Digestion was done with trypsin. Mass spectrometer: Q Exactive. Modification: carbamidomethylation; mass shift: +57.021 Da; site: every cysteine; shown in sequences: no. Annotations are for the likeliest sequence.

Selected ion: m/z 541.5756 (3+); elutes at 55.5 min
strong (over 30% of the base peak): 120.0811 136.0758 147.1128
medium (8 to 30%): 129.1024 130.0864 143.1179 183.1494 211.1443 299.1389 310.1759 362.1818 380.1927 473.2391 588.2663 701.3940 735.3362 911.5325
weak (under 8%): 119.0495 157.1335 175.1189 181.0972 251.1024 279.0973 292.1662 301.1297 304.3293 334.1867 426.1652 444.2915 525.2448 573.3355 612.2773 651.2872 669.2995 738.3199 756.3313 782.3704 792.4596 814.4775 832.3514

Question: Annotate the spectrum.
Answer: 120.0811: imm. F | 129.1024: y1-H2O | 130.0864: y1-NH3 | 136.0758: imm. Y | 147.1128: y1 | 251.1024: YS internal | 279.0973: DY internal | 292.1662: y2-H2O | 301.1297: HY internal | 310.1759: y2 | 362.1818: b3-H2O | 380.1927: b3 | 426.1652: FDY internal | 473.2391: y3 | 525.2448: b4-H2O | 588.2663: y4 | 612.2773: b5-H2O | 669.2995: b6-H2O | 735.3362: y5 | 756.3313: b7-H2O | 832.3514: y6-NH3

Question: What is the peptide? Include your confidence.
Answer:
- ELHYSGSNFDYYK - 0.99

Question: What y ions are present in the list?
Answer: y1, y2, y3, y4 and y5.